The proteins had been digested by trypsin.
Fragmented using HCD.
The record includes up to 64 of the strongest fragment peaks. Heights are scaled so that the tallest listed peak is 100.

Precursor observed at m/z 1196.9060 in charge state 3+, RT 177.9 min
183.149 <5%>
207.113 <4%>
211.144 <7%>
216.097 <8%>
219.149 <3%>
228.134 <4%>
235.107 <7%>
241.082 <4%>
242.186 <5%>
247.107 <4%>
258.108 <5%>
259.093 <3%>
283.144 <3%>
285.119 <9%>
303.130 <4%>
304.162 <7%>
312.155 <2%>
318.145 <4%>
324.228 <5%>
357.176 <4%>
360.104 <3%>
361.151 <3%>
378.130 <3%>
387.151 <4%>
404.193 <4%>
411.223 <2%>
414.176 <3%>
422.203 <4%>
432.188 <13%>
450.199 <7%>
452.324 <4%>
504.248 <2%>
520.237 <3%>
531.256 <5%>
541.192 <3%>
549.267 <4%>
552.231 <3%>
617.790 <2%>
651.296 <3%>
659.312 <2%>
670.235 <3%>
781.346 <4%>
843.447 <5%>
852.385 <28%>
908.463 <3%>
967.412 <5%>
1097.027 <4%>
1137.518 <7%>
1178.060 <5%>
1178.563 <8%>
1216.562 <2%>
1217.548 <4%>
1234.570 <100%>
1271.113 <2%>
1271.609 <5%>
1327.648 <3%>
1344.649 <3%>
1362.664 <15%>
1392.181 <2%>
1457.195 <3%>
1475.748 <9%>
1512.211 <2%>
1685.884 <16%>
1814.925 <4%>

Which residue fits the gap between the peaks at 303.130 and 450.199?
Measured gap 147.069 versus residue mass 147.068: a match to phenylalanine (F).

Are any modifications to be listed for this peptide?
No, none.

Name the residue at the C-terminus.
Arginine, i.e. R.

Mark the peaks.
y2 +ER 304.162
y4 +SE 520.237
y6 +NF 781.346
y7 +A 852.385
y8 +D 967.412
y10 +GL 1137.518
y11 +P 1234.570
y11^2 617.790
y12 +K 1362.664
y13 +L 1475.748
y15 +PI 1685.884
y15^2 843.447
y16 +E 1814.925
y22^2 1271.113
y23^2 +L 1327.648
y24^2 +E 1392.181
b3 +SGA 216.097
b4 +S 303.130
b5 +F 450.199
b6 +V 549.267
y12-H2O 1344.649
y26-NH3^2 1512.211
b4-H2O 285.119
b5-H2O 432.188
b6-H2O 531.256
b7-H2O 659.312
a5 422.203
internal-PI-CO 183.149
internal-SF-CO 207.113
internal-PI 211.144
internal-VQ 228.134
internal-SF 235.107
internal-EE-H2O 241.082
internal-LK 242.186
internal-QE 258.108
internal-EE 259.093
internal-PIL 324.228
internal-VQE 357.176
internal-DDE 360.104
internal-FDD 378.130
internal-QEE 387.151
internal-PILK 452.324
internal-FVQE 504.248
internal-YFDD 541.192
y22^2 13C 1271.609

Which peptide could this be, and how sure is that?
1. SGASFVQEELSVYFDDEPILKPGLDANFSEER - 0.99

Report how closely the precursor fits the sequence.
The mass error is +0.5 ppm, as the calculated m/z is 1196.9054.